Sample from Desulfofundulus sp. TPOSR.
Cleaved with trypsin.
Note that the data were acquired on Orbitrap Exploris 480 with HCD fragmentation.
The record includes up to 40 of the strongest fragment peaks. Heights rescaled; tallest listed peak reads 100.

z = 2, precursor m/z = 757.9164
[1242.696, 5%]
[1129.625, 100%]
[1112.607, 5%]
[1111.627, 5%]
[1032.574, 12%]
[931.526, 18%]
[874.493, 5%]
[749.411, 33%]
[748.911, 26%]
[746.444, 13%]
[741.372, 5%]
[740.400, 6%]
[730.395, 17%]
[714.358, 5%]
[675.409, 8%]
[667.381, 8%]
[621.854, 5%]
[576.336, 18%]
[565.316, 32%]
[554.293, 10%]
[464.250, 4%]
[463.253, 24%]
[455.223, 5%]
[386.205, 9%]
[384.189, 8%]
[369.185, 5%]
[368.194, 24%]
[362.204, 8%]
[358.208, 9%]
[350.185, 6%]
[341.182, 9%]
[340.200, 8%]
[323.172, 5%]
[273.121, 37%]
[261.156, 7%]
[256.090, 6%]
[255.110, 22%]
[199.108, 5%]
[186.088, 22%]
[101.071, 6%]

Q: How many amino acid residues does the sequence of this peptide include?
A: Length: 16 residues.

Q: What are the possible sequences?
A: QGSLPTGQAVITTGGK, 99%

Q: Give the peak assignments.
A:
| m/z | ion |
|---|---|
| 261.156 | y3 |
| 362.204 | y4 |
| 463.253 | y5 |
| 576.336 | y6 |
| 675.409 | y7 |
| 746.444 | y8 |
| 874.493 | y9 |
| 931.526 | y10 |
| 1032.574 | y11 |
| 1129.625 | y12 |
| 565.316 | y12++ |
| 1242.696 | y13 |
| 621.854 | y13++ |
| 186.088 | b2 |
| 273.121 | b3 |
| 386.205 | b4 |
| 1111.627 | y12-H2O |
| 1112.607 | y12-NH3 |
| 255.110 | b3-H2O |
| 256.090 | b3-NH3 |
| 368.194 | b4-H2O |
| 101.071 | a1 |
| 358.208 | a4 |
| 748.911 | parent-H2O++ |
| 199.108 | int PT |
| 384.189 | int PTGQ |
| 455.223 | int PTGQA |
| 554.293 | int PTGQAV |
| 749.411 | parent-H2O++ 13C |

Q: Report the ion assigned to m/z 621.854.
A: m/z 621.854 = y13++; the last 13 residues (LPTGQAVITTGGK), charge 2+.